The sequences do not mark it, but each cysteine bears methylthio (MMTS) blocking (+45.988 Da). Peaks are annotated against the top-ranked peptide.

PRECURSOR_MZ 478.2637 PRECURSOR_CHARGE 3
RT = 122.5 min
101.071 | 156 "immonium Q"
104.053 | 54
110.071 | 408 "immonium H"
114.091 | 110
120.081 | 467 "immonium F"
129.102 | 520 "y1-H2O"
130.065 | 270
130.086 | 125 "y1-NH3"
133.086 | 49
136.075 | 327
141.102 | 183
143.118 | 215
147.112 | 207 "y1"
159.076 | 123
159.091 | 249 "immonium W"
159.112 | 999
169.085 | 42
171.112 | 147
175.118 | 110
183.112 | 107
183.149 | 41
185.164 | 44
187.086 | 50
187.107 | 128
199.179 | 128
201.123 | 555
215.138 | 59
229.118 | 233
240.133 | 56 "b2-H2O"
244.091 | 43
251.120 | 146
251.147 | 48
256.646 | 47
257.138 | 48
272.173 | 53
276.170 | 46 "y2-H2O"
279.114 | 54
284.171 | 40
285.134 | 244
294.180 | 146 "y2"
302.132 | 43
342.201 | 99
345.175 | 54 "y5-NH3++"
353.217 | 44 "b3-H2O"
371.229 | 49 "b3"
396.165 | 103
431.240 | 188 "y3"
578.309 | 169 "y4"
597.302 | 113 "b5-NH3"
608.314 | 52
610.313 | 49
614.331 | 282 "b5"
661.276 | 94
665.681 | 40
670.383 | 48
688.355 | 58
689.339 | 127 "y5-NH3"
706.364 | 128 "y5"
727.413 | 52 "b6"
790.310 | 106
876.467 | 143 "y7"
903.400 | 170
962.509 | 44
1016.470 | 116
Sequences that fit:
1. KELWGLQFHFK (confidence 99%)
Modifications: none | Theoretical neutral mass: 1431.7663 Da | Bonds covered: 8 of 10 | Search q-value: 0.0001 | Precursor neutral mass: 1431.769 Da | Residues the ladder does not order: K1-L3

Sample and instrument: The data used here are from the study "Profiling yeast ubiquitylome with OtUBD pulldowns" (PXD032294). The biological material was derived from Saccharomyces cerevisiae. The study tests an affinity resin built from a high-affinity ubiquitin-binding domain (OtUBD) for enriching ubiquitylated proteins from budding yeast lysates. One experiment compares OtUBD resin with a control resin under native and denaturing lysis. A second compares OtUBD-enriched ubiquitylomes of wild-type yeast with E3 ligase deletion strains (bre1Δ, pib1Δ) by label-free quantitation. Experimental condition: material: whole cell lysate, affinity pulldown eluate; medium: YPD; time: mid-exponential phase. Proteolysis was carried out with trypsin. Mass spectrometer: Q Exactive.